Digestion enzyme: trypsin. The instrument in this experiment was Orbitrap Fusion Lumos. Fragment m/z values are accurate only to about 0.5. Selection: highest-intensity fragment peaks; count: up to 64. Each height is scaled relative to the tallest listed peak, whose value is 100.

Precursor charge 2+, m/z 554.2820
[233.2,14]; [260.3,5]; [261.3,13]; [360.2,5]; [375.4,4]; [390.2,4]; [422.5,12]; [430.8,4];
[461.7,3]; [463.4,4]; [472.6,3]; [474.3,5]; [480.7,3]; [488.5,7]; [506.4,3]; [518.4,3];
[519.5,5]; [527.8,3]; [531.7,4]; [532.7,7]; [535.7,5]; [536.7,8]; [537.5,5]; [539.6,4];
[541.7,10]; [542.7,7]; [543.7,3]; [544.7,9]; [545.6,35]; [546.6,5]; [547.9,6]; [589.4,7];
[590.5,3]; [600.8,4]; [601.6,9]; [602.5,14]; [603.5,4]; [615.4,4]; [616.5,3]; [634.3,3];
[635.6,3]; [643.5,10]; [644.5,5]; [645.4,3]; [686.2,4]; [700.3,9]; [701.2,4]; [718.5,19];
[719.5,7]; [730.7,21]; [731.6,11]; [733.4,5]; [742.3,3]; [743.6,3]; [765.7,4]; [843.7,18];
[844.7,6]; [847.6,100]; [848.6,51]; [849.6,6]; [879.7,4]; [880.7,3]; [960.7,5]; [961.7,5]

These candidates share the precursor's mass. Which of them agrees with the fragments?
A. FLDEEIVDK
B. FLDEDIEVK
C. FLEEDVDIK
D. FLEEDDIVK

The answer is C, FLEEDVDIK.

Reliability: 99%
Ions assigned: 847.6 (y7), 545.6 (precursor-H2O 2+), 718.5 (y6), 233.2 (a2), 261.3 (b2), 719.5 (y6 13C), 589.4 (y5), 960.7 (y8), 519.5 (b4), 474.3 (y4), 733.4 (b6), 260.3 (y2), 375.4 (y3), 390.2 (b3), 590.5 (y5 13C)